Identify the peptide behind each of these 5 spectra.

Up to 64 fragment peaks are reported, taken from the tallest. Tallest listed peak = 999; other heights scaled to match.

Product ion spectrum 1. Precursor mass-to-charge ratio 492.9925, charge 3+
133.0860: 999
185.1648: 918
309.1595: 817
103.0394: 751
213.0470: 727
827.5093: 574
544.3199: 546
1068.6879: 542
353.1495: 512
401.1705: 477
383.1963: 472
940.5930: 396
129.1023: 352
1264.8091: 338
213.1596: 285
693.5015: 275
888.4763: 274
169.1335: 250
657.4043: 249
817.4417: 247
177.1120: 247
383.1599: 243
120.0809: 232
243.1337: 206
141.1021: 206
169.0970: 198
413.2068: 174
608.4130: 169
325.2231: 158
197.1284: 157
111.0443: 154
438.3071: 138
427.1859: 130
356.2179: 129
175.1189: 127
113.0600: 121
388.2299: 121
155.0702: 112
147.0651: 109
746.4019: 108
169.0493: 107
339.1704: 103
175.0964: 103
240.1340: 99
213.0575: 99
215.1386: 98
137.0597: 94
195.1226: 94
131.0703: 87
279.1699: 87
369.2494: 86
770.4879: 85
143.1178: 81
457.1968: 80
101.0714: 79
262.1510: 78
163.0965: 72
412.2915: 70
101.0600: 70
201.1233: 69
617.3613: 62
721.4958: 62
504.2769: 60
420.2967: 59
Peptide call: VIPVKLGIIGVVNR (near certain, 99%)
Theoretical neutral mass: 1475.9552 Da | Error: +0.3 ppm | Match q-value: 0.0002 | Protein's organism: Homo sapiens
Matched peaks:
m/z 175.1189: y1
m/z 185.1648: a2
m/z 213.1596: b2
m/z 325.2231: internal PVK
m/z 369.2494: internal IGVV
m/z 388.2299: y3
m/z 412.2915: internal KLGI
m/z 438.3071: internal IPVK
m/z 544.3199: y5
m/z 608.4130: internal PVKLGI
m/z 657.4043: y6
m/z 770.4879: y7
m/z 827.5093: y8
m/z 940.5930: y9
m/z 1068.6879: y10
m/z 1264.8091: y12

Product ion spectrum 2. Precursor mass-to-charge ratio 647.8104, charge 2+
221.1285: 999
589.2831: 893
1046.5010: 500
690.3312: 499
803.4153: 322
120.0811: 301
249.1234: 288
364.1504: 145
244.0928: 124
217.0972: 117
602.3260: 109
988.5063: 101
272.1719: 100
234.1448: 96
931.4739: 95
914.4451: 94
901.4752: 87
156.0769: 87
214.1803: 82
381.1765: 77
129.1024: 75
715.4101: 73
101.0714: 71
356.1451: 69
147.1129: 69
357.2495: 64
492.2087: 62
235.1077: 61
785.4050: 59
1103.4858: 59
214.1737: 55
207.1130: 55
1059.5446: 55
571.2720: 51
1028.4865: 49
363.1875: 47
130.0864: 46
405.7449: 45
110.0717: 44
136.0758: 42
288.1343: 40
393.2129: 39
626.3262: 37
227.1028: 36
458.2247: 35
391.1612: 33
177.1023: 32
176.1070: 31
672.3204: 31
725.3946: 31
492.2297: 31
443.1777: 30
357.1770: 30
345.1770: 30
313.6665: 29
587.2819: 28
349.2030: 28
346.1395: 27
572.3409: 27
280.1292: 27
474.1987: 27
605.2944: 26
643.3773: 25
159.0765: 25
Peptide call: TFDQLTPEESK (near certain, 99%)
Theoretical neutral mass: 1293.6089 Da | Error: -2.0 ppm | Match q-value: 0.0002 | Protein's organism: Homo sapiens
Matched peaks:
m/z 101.0714: Q immonium
m/z 120.0811: F immonium
m/z 129.1024: y1-H2O
m/z 130.0864: y1-NH3
m/z 147.1129: y1
m/z 221.1285: a2
m/z 227.1028: internal PE
m/z 234.1448: y2
m/z 244.0928: internal DQ
m/z 249.1234: b2
m/z 345.1770: y3-H2O
m/z 346.1395: b3-H2O
m/z 356.1451: internal PEE
m/z 357.1770: internal DQL
m/z 363.1875: y3
m/z 364.1504: b3
m/z 391.1612: internal FDQ
m/z 443.1777: internal PEES
m/z 458.2247: internal DQLT
m/z 474.1987: b4-H2O
m/z 492.2087: b4
m/z 492.2297: y4
m/z 571.2720: y5-H2O
m/z 587.2819: b5-H2O
m/z 589.2831: y5
m/z 605.2944: b5
m/z 672.3204: y6-H2O
m/z 690.3312: y6
m/z 785.4050: y7-H2O
m/z 803.4153: y7
m/z 914.4451: y8-NH3
m/z 931.4739: y8
m/z 1028.4865: y9-H2O
m/z 1046.5010: y9

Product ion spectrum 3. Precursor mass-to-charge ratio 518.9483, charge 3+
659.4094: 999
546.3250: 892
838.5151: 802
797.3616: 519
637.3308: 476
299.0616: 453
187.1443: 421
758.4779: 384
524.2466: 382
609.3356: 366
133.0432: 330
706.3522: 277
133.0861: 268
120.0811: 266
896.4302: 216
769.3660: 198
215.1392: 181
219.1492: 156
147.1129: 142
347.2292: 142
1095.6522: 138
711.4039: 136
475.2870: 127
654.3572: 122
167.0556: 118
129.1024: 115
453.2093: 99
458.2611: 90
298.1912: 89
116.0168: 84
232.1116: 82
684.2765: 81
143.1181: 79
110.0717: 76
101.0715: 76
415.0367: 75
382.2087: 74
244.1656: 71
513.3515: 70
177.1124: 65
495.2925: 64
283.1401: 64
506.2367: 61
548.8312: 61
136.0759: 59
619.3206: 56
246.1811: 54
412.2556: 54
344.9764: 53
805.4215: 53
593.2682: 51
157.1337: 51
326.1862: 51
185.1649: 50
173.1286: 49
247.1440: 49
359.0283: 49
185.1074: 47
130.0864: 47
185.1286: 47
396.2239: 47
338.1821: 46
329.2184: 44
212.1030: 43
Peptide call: SLHDALC[+57.0215]VLAQTVK (near certain, 99%)
Theoretical neutral mass: 1553.8236 Da | Error: -0.3 ppm | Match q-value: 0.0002 | Protein's organism: Homo sapiens
Matched peaks:
m/z 101.0715: Q immonium
m/z 110.0717: H immonium
m/z 129.1024: y1-H2O
m/z 130.0864: y1-NH3
m/z 133.0432: C(cam) immonium
m/z 147.1129: y1
m/z 157.1337: internal AL-CO
m/z 173.1286: a2
m/z 185.1286: internal AL
m/z 246.1811: y2
m/z 329.2184: y3-H2O
m/z 338.1821: b3
m/z 347.2292: y3
m/z 412.2556: internal VLAQ
m/z 453.2093: b4
m/z 458.2611: y4-NH3
m/z 475.2870: y4
m/z 506.2367: b5-H2O
m/z 524.2466: b5
m/z 546.3250: y5
m/z 609.3356: y11++
m/z 619.3206: b6-H2O
m/z 637.3308: b6
m/z 659.4094: y6
m/z 758.4779: y7
m/z 769.3660: a7
m/z 797.3616: b7
m/z 896.4302: b8

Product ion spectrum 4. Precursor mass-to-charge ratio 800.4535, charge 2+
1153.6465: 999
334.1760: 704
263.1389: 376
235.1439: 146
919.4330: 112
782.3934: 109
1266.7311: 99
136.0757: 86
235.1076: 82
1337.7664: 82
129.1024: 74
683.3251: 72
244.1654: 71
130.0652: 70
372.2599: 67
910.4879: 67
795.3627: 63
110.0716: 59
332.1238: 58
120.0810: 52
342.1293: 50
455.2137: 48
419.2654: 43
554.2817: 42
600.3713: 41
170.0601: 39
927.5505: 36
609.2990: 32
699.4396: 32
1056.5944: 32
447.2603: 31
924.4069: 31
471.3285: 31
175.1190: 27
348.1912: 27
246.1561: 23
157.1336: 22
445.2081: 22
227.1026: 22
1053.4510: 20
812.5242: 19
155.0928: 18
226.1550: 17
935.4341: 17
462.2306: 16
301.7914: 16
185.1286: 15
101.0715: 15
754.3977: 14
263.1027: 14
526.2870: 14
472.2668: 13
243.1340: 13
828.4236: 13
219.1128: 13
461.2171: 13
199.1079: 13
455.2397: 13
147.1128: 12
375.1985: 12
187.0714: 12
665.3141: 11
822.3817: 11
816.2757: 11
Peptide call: VYALPEDLVEVKPK (near certain, 99%)
Theoretical neutral mass: 1598.8920 Da | Error: +0.3 ppm | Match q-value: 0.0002 | Protein's organism: Homo sapiens
Matched peaks:
m/z 129.1024: y1-H2O
m/z 136.0757: Y immonium
m/z 147.1128: y1
m/z 157.1336: internal AL-CO
m/z 185.1286: internal AL
m/z 199.1079: internal PE-CO
m/z 226.1550: y2-H2O
m/z 227.1026: internal PE
m/z 235.1076: internal YA
m/z 235.1439: a2
m/z 244.1654: y2
m/z 263.1389: b2
m/z 334.1760: b3
m/z 342.1293: internal PED
m/z 348.1912: internal YAL
m/z 372.2599: y3
m/z 419.2654: a4
m/z 447.2603: b4
m/z 455.2137: internal LPED
m/z 471.3285: y4
m/z 554.2817: internal PEDLV
m/z 600.3713: y5
m/z 683.3251: internal PEDLVE
m/z 699.4396: y6
m/z 812.5242: y7
m/z 927.5505: y8
m/z 1056.5944: y9
m/z 1153.6465: y10
m/z 1266.7311: y11
m/z 1337.7664: y12

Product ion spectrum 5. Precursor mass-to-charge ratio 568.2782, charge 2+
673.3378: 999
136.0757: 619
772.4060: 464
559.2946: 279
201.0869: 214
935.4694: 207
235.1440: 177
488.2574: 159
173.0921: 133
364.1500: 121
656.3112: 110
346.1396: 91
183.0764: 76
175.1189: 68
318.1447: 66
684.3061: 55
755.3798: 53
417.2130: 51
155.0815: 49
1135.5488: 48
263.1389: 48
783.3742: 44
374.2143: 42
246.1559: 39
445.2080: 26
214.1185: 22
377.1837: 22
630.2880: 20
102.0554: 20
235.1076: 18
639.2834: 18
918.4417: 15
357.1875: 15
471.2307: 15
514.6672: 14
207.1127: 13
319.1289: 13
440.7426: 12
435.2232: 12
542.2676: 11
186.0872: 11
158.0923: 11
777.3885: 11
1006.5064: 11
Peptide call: EAYVNANQAR (near certain, 99%)
Theoretical neutral mass: 1134.5418 Da | Error: +0.1 ppm | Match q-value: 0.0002 | Protein's organism: Homo sapiens
Matched peaks:
m/z 102.0554: a1
m/z 136.0757: Y immonium
m/z 158.0923: y1-NH3
m/z 173.0921: a2
m/z 175.1189: y1
m/z 183.0764: b2-H2O
m/z 186.0872: internal NA
m/z 201.0869: b2
m/z 207.1127: internal AY-CO
m/z 214.1185: internal VN
m/z 235.1076: internal AY
m/z 235.1440: internal YV-CO
m/z 246.1559: y2
m/z 263.1389: internal YV
m/z 346.1396: b3-H2O
m/z 357.1875: y3-NH3
m/z 364.1500: b3
m/z 374.2143: y3
m/z 377.1837: internal YVN
m/z 445.2080: b4-H2O
m/z 471.2307: y4-NH3
m/z 488.2574: y4
m/z 542.2676: y5-NH3
m/z 559.2946: y5
m/z 630.2880: b6-H2O
m/z 656.3112: y6-NH3
m/z 673.3378: y6
m/z 755.3798: y7-NH3
m/z 772.4060: y7
m/z 918.4417: y8-NH3
m/z 935.4694: y8
m/z 1006.5064: y9
m/z 1135.5488: parent

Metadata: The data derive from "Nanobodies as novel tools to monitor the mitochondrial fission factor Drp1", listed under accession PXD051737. Sample origin: Homo sapiens. The protease here was trypsin. The data come from Q Exactive HF. The software merged each recognised isotope cluster into one peak at charge 1.